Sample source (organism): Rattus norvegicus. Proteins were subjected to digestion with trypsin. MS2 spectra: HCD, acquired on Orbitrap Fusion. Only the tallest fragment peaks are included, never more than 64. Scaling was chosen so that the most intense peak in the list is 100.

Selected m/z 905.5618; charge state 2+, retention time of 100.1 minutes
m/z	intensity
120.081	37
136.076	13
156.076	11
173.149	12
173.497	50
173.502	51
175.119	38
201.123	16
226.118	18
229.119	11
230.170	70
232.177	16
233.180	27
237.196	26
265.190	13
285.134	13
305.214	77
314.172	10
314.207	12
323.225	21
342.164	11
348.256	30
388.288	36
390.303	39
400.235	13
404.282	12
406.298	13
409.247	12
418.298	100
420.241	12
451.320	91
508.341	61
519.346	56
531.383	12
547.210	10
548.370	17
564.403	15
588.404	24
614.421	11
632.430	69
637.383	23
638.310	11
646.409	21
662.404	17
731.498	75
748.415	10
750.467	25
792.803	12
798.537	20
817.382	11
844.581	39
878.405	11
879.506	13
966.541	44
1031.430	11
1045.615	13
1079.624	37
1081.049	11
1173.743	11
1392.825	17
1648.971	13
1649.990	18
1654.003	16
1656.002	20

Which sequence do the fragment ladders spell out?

The uncharged mass of the precursor at m/z 905.5618 (2+) is 1809.109 Da.

y series read C-terminus first; origin at water plus a proton (19.018):
y1 451.320: +432.302 = K(+304.21)
y2 508.341: +57.021 = G
y3 637.383: +129.042 = E
y4 750.467: +113.084 = L/I
y5 879.506: +129.039 = E
y6 966.541: +87.035 = S
y7 1079.624: +113.083 = L/I
y ion 1392.825: +313.201 = residues not identified by this step
The whole peptide (MH+) lies 417.29 above the last y ion, matching L/I with the terminal +304.21

b-ion series, N-terminus onward, starting at 1.007 (a proton):
b1 418.298: +417.291 = L/I with the terminal +304.21
b2 519.346: +101.048 = T
b3 632.430: +113.084 = L/I
b4 731.498: +99.068 = V
b5 844.581: +113.083 = L/I
b ion 1173.743: +329.162 = residues not identified by this step
Subtract the last b ion from the whole peptide (MH+, less water): 618.36 = a gap, perhaps K(+304.21) + W

The matched peptide is (+304.21)-LTLVISELEGK(+304.21), calculated mass 1809.111 Da. The mass differences alone cannot distinguish L from I.

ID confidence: confident, 99%
Identified fragments: 201.12 [int. IS], 305.21 [cleaved tag], 314.21 [int. TLV], 390.30 [a1], 418.30 [b1], 451.32 [y1], 508.34 [y2], 519.35 [b2], 614.42 [b3-H2O], 632.43 [b3], 637.38 [y3], 731.50 [b4], 750.47 [y4], 844.58 [b5], 879.51 [y5], 966.54 [y6], 1079.62 [y7], 1173.74 [b8], 1392.83 [y10]